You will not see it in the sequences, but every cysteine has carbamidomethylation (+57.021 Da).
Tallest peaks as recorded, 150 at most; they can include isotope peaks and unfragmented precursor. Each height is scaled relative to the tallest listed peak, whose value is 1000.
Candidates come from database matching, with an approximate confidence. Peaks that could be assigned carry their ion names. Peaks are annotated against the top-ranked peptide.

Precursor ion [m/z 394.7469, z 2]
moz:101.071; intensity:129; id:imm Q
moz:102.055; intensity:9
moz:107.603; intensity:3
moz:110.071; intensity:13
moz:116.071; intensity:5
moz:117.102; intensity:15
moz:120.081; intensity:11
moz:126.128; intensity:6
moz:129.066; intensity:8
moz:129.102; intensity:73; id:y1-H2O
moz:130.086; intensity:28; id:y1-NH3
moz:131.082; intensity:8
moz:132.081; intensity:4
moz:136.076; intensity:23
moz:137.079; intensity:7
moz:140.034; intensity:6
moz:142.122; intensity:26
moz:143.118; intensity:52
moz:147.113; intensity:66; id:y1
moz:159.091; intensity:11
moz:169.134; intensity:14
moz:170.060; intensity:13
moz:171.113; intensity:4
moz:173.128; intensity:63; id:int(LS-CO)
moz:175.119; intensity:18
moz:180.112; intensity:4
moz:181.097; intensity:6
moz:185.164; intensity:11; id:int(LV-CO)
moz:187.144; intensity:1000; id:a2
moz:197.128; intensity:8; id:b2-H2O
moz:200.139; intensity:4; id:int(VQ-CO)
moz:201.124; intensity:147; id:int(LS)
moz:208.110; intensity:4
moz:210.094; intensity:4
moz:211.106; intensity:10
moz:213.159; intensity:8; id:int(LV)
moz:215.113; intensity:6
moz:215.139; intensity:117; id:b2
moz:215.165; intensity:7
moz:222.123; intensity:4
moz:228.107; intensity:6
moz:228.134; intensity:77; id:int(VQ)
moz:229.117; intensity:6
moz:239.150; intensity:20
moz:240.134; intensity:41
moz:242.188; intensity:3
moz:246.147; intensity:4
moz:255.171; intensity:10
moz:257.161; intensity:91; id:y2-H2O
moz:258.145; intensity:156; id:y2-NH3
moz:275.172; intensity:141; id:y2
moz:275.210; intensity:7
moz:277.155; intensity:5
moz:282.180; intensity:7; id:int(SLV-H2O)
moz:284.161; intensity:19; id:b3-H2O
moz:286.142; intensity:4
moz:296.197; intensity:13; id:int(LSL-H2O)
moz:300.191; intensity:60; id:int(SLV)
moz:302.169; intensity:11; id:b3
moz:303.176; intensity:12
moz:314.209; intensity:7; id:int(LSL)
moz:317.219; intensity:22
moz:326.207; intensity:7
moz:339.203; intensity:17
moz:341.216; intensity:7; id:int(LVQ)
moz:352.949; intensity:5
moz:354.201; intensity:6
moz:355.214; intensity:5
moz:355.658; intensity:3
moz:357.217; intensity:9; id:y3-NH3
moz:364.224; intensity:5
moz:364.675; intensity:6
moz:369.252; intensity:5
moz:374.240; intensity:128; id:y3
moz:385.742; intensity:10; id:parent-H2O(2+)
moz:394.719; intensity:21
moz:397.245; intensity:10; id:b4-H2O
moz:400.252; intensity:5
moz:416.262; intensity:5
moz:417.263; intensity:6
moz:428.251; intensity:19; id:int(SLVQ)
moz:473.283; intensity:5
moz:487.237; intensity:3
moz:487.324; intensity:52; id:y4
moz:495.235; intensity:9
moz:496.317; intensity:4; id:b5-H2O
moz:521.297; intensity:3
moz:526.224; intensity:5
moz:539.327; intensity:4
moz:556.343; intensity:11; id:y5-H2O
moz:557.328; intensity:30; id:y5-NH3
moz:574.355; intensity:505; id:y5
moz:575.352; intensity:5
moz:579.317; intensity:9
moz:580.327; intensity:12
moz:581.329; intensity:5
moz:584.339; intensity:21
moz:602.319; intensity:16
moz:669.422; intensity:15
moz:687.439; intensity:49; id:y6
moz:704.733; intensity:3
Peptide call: TLSLVQK
Chance of being right: 0.99
Competing matches: none close
Modified residues: none | Monoisotopic mass: 787.4804 Da | Precursor error: -1.4 ppm | Cleavages seen: 6 of 6 | Precursor neutral mass: 787.479 Da | Order taken from the database: none

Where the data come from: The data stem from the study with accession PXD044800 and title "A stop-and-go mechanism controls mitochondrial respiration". Derived from Saccharomyces cerevisiae. Recorded for this sample: material: mitochondria. Protease: trypsin. Recorded on Orbitrap Exploris 480.